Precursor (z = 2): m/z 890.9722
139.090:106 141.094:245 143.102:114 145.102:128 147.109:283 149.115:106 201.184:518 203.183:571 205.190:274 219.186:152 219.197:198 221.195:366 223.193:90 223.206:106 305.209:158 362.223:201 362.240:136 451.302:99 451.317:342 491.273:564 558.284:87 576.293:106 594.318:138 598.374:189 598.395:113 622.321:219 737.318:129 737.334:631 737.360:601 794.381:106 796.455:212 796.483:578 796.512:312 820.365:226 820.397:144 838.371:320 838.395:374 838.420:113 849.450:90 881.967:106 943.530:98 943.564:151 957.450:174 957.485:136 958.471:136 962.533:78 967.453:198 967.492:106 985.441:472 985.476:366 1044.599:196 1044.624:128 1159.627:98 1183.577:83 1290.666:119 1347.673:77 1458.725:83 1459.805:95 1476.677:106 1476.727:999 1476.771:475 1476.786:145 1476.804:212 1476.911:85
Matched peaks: 362.240 is b1; 451.317 is y1; 491.273 is b2; 594.318 is a3; 598.395 is y2; 622.321 is b3; 737.334 is b4; 796.483 is y4; 820.397 is b5-18; 838.395 is b5; 881.967 is parent-18^2; 943.564 is y5; 967.453 is b6-18; 985.476 is b6; 1044.599 is y6; 1159.627 is y7; 1183.577 is b8; 1290.666 is y8
Interpretation: [iTRAQ8plex]-GEMDTFPTFK[iTRAQ8plex], confident
PTMs: an iTRAQ 8-plex tag on the N-terminus and an iTRAQ 8-plex tag on K10
Formula: C67[13C]14H125N17[15N]2O23S
Calculated monoisotopic mass: 1779.9327 Da
Share of listed intensity explained: 32%
Backbone bonds with an ion: 8 of 9
From protein: ATP synthase peripheral stalk subunit F6, mitochondrial (Atp5pf, P97450)
Measured neutral mass: 1779.930 Da
Order taken from the database: P7-T8

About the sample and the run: The sample analysed here came from Mus musculus. Conditions of this sample: material: cultured fibroblast cells; time: 24 h treatment; medium: DMEM with 10% fetal bovine serum; mixed in run: normal NIH-3T3 and Ras-transformed NIH-3T3 cells treated with vehicle (DMSO), geldanamycin, PU-H71 or pochoxime A. The digestion used trypsin. Tandem mass spectra were obtained on TripleTOF 5600.